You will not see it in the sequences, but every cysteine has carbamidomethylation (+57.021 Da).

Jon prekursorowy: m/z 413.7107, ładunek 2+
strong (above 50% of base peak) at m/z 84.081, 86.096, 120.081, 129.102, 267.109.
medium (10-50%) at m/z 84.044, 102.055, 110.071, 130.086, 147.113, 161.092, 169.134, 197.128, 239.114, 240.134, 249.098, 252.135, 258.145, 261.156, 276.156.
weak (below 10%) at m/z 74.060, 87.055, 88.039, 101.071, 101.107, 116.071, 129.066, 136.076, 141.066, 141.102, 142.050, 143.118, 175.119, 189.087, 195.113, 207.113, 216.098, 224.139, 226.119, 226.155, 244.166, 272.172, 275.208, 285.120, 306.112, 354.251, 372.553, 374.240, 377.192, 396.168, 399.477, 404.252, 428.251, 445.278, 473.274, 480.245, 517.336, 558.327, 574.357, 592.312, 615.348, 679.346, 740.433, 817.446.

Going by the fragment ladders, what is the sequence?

Precursor (2+) at m/z 413.7107: neutral mass 825.407 Da.

Here is the y series, read from the C-terminus and starting from water plus a proton (19.018):
y1 147.113: +128.095 = K
y2 261.156: +114.043 = N
y3 374.240: +113.084 = L/I
y4 445.278: +71.038 = A
y5 592.312: +147.034 = M(+15.99)
y6 679.346: +87.034 = S
Last y ion to MH+: 147.07 = F

The spectrum is assigned to FSM(ox)AINK, calculated mass 825.405 Da. These steps cannot tell L from I.

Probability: 0.99
Peak assignments: y1 (147.113), y2 (261.156), y3 (374.240), y4 (445.278), y5 (592.312), y6 (679.346), y1-H2O (129.102), y1-NH3 (130.086), y4-NH3 (428.251), y6-CH4SO (615.348), a2 (207.113), internal-SM(ox)A (306.112), imm(K-NH3) (84.081), imm(L/I) (86.096), imm(N) (87.055), imm(K) (101.107), imm(F) (120.081)